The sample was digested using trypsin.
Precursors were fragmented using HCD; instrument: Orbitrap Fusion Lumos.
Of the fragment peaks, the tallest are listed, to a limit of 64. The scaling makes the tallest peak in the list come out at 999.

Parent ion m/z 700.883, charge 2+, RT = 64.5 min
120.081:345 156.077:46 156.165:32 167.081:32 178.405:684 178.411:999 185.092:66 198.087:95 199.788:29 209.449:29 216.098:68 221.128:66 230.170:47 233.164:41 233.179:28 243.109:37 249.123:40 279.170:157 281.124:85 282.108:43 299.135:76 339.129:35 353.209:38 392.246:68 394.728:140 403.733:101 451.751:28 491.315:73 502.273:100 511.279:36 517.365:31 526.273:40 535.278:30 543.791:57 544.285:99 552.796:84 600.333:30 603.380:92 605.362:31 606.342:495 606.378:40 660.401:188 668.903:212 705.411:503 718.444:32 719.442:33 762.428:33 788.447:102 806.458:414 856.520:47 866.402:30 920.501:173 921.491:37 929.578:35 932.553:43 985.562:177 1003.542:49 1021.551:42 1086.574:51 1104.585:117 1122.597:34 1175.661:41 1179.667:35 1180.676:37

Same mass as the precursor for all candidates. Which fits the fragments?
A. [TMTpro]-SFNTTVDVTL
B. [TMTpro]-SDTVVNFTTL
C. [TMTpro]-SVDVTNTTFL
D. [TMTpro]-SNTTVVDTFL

C fits best.

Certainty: almost certain
Marked peaks:
* 705.411 = b4
* 606.342 = b3
* 806.458 = b5
* 120.081 = immonium F
* 920.501 = b6
* 279.170 = y2
* 1104.585 = b8-H2O
* 788.447 = b5-H2O
* 491.315 = b2
* 392.246 = b1
* 1003.542 = b7-H2O
* 1021.551 = b7
* 1122.597 = b8